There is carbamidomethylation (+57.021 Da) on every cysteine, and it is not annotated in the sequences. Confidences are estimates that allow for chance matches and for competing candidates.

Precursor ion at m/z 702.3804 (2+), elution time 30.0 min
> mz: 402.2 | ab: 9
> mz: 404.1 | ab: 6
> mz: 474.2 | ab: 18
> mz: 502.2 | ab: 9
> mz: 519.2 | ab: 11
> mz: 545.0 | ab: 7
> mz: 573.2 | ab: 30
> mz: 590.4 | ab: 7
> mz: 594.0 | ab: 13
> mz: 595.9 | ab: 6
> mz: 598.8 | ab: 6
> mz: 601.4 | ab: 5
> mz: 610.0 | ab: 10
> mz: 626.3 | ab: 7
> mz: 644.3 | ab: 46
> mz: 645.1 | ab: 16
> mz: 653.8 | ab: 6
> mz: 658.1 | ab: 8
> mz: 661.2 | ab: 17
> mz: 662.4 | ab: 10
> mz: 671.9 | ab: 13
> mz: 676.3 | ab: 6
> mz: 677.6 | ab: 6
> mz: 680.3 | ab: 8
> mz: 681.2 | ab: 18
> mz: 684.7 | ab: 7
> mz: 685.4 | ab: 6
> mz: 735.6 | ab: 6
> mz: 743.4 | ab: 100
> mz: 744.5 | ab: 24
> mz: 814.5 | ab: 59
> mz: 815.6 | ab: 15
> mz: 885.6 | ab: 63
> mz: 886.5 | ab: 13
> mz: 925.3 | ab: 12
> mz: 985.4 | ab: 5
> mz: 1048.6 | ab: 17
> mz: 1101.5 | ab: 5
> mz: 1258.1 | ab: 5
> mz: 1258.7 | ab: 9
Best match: LGANYAAPMLVQR [almost certain, 99%]
Mods: none | Formula: C62H102N18O17S | Matched intensity: 64% | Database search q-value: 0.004 | Taxon: Trypanosoma brucei | Observed mass: 1402.746 Da | Order not fixed by the main ion series: L1-N4, P8-L10, Q12-R13
Assignments:
743.4: y6
885.6: y8
814.5: y7
644.3: b7-NH3
744.5: y6 isotope
1048.6: y9
661.2: b7
645.1: b7-NH3 isotope
815.6: y7 isotope
886.5: y8 isotope
519.2: b5
402.2: y3
502.2: b5-NH3
590.4: b6
985.4: b10-NH3
1101.5: b11

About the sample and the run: Sample species: Trypanosoma brucei. Experimental condition: material: cell lysate; treatment: affinity pull-down with TbUMSBP2 bait; extract: high-salt eluate, SDS-PAGE gel band, tryptic digest. Enzymatic digestion was performed using trypsin. MS instrument: LTQ Orbitrap | fragmentation: CID. Fragment tolerance: 0.5 m/z.